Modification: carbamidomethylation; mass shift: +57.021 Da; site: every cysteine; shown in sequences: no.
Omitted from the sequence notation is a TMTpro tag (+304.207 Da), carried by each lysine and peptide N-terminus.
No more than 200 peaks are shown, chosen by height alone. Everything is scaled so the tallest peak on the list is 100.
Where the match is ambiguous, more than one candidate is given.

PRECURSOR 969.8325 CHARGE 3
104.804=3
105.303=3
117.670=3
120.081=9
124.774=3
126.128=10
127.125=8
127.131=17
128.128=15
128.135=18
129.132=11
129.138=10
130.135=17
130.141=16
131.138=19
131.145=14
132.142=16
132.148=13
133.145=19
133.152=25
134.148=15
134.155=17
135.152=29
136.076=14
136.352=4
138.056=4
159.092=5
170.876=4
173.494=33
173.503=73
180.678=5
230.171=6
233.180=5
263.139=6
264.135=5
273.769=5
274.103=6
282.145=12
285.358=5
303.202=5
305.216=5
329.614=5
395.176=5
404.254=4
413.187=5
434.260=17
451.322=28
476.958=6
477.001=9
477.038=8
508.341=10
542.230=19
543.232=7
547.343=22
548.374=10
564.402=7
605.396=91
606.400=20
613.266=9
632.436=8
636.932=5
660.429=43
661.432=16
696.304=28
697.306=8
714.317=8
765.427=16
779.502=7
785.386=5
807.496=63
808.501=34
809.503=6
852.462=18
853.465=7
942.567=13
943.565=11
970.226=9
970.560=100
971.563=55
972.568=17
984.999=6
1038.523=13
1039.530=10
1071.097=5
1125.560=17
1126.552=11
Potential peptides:
1. ELLFYPPSMEATVSGESCPGK [0.99]
Mods: only the fixed ones
Theoretical neutral mass: 2906.4691 Da
Precursor error: +2.3 ppm
Share of listed intensity explained: 62%
Bond coverage: 11 of 20
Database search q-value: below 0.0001
Source protein: BOS complex subunit NOMO1 (Nomo1, Q6GQT9)
Protein's organism: Mus musculus
Order not shown by the fragments: Y5-V13, G15-E16
Peak identities: 120.08: immonium F, 126.13: tag reporter, 127.13: tag reporter, 127.13: tag reporter, 128.13: tag reporter, 128.14: tag reporter, 129.13: tag reporter, 129.14: tag reporter, 130.14: tag reporter, 130.14: tag reporter, 131.14: tag reporter, 131.15: tag reporter, 132.14: tag reporter, 132.15: tag reporter, 133.15: tag reporter, 133.15: tag reporter, 134.15: tag reporter, 134.16: tag reporter, 135.15: tag reporter, 136.08: immonium Y, 264.14: int(PPS-H2O), 274.10: int(SGE), 282.15: int(PPS), 303.20: y3²⁺, 305.22: whole tag, 413.19: int(PPSM), 434.26: b1, 451.32: y1, 508.34: y2, 542.23: int(PPSME), 543.23: int(PPSME) M+1, 547.34: b2, 605.40: y3, 606.40: y3 M+1, 613.27: int(PPSMEA), 632.44: a3, 660.43: b3, 661.43: b3 M+1, 765.43: y4, 779.50: a4, 807.50: b4, 808.50: b4 M+1, 809.50: b4 M+2, 852.46: y5, 853.47: y5 M+1, 1038.52: y7, 1039.53: y7 M+1, 1125.56: y8

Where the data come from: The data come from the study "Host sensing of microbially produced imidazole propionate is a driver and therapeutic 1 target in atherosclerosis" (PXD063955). The sample material stems from Mus musculus. Proteolysis: trypsin. How were the spectra acquired? On Orbitrap Fusion, using HCD.